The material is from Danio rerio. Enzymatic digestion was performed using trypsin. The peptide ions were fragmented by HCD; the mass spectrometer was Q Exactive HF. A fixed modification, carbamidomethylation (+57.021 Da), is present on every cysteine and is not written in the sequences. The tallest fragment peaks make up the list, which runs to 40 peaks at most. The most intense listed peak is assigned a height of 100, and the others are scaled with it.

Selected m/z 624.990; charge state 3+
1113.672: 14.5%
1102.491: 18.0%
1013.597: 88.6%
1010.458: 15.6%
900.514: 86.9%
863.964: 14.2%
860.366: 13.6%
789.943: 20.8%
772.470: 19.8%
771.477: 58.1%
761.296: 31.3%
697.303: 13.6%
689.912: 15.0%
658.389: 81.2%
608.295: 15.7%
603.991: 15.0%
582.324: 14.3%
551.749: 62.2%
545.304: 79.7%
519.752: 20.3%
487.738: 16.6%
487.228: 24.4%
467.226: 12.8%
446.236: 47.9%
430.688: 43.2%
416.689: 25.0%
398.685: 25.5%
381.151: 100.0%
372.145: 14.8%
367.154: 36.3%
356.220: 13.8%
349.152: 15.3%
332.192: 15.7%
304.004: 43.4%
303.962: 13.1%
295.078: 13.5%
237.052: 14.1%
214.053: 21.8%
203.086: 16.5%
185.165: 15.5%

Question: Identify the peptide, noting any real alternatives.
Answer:
#1 M[Oxidation]M[Oxidation]DLTHVLEIIVNGQK: 0.99

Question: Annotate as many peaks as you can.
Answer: 295.08 (b2) | 332.19 (y3) | 356.22 (LEI internal) | 372.15 (b6-H2O++) | 381.15 (b6++) | 430.69 (b7++) | 446.24 (y4) | 467.23 (DLTH internal) | 487.23 (b8++) | 545.30 (y5) | 551.75 (b9++) | 608.30 (b10++) | 658.39 (y6) | 761.30 (b6) | 771.48 (y7) | 789.94 (y14++) | 860.37 (b7) | 900.51 (y8) | 1013.60 (y9) | 1102.49 (b9)

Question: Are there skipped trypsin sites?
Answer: No missed sites.

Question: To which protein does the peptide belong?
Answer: Guanylate cyclase activator 1C (guca1c, Q8UUX9), residues 169 to 184.

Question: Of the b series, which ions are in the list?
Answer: b2, b6, b7, b8, b9 and b10.